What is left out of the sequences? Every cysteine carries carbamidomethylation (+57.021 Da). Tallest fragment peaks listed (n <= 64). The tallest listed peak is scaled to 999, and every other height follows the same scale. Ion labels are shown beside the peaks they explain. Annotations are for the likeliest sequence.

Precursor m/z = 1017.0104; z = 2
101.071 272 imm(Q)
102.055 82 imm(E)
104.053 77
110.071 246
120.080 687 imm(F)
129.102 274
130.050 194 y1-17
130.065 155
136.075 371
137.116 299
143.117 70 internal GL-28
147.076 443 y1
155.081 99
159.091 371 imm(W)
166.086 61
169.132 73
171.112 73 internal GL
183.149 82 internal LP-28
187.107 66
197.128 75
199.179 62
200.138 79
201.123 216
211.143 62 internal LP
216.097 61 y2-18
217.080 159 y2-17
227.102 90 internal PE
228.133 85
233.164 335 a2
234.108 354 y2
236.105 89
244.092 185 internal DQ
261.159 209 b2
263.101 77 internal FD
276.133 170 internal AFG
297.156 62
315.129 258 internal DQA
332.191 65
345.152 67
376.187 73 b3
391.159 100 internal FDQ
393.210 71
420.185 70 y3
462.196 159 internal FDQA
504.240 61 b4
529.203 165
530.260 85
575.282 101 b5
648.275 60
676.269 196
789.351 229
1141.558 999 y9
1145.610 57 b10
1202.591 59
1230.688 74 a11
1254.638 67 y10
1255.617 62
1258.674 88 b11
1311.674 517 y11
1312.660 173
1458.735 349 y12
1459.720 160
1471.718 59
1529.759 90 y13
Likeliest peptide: LFDQAFGLPRLPEEWSQ [0.99]
Mods: none
Chemical formula: C95H137N23O27
Calculated mass: 2032.0054 Da
Taxon: Homo sapiens
Measured neutral mass: 2032.006 Da
Order not fixed by the main ion series: L1-F2, P9-R10, P12-E14

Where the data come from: The specimen is from Homo sapiens. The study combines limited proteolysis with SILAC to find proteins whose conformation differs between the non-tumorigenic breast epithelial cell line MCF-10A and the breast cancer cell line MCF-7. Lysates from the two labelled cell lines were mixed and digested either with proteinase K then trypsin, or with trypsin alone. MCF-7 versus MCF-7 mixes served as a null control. Sample details: material: cell lysate; method: SILAC, Q Exactive; silac pair: MCF-10A vs MCF-7. Fragmentation = HCD.